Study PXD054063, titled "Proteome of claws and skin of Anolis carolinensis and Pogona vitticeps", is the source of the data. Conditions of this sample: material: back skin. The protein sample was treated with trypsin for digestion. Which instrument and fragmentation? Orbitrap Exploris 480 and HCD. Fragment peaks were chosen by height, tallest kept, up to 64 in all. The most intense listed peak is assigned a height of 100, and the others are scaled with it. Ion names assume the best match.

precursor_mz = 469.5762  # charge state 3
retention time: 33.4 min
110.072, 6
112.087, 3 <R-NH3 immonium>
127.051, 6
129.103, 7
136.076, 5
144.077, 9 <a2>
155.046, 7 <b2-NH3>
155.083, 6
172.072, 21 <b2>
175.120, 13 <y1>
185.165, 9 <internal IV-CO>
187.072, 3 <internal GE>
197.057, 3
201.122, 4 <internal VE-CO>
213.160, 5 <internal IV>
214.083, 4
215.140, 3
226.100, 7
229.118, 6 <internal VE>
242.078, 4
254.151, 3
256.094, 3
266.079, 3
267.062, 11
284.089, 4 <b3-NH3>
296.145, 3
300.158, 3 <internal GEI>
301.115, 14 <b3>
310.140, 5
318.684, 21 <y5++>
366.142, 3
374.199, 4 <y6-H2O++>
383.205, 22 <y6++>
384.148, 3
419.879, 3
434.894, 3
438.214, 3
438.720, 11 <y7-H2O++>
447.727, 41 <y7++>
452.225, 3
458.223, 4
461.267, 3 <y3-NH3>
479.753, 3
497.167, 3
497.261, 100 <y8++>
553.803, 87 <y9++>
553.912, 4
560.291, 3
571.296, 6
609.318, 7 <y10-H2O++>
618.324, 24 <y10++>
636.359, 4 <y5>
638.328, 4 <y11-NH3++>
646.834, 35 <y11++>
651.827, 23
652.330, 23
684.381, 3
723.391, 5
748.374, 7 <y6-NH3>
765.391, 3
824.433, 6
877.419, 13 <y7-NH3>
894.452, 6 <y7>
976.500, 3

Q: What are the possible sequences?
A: NGEIVEEGTFRR
Assignment confidence: confident, 99%

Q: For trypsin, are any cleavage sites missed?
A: missed=1; after R11.

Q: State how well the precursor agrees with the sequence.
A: Theory gives m/z 469.5723; the error is then +8.4 ppm.

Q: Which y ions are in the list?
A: y1, y5, y6, y7, y8, y9, y10 and y11.